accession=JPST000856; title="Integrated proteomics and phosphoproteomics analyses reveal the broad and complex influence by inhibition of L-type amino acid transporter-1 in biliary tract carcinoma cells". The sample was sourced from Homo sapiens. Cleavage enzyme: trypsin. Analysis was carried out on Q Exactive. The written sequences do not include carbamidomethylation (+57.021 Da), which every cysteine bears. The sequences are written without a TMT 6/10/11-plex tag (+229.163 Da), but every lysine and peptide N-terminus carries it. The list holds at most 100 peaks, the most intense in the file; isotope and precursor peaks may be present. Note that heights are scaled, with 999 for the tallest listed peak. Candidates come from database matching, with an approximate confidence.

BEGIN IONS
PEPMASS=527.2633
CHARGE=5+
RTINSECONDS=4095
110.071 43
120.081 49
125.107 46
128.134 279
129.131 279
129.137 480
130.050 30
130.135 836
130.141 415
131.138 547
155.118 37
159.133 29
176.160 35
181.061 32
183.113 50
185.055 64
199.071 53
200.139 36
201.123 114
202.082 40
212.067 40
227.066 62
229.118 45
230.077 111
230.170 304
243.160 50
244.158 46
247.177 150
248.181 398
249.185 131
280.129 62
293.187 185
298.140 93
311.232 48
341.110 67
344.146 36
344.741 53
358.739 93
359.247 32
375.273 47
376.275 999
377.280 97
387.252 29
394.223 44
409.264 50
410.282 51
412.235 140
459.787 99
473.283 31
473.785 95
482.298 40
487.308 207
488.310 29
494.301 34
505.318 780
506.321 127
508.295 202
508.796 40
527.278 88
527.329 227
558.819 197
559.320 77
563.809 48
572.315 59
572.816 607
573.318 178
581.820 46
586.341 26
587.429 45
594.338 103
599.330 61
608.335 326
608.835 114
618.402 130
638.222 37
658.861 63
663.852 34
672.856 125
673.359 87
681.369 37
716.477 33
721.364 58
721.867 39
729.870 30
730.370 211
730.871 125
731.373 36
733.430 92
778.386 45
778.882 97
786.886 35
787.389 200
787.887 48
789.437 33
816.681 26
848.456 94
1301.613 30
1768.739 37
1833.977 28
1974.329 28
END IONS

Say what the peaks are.
128.134: reporter ion; 129.131: reporter ion; 129.137: reporter ion; 130.135: reporter ion; 130.141: reporter ion; 131.138: reporter ion; 201.123: int. LD-28; 202.082: int. DN-28; 229.118: int. LD; 230.077: int. DN; 230.170: tag ion; 244.158: y2-18(2+); 344.146: int. LDD; 358.739: b2(2+); 359.247: y1-17; 376.275: y1; 377.280: y1+i; 409.264: b3(2+); 473.785: b4(2+); 487.308: y2-18; 488.310: y2-18+i; 505.318: y2; 506.321: y2+i; 508.295: b5-98(2+); 508.796: b5-98(2+)+i; 572.816: b6-98(2+); 573.318: b6-98(2+)+i; 587.429: b1; 608.335: b7-98(2+); 608.835: b7-98(2+)+i; 618.402: y3; 672.856: b8-98(2+); 673.359: b8-98(2+)+i; 716.477: b2; 730.370: b9-98(2+); 730.871: b9-98(2+)+i; 731.373: b9-98(2+)+2i; 733.430: y4; 787.389: b10-98(2+); 787.887: b10-98(2+)+i; 848.456: y5

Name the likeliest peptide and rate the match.
KETES[Phospho]EAEDNLDDLEK
How sure: firm

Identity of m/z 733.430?
The ion y4 accounts for m/z 733.430: the last 4 residues (DLEK), charge 1+.

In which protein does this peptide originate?
Serine/arginine repetitive matrix protein 1 (SRRM1, Q8IYB3), residues 870 to 885.

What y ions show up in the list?
y1, y2, y3, y4 and y5.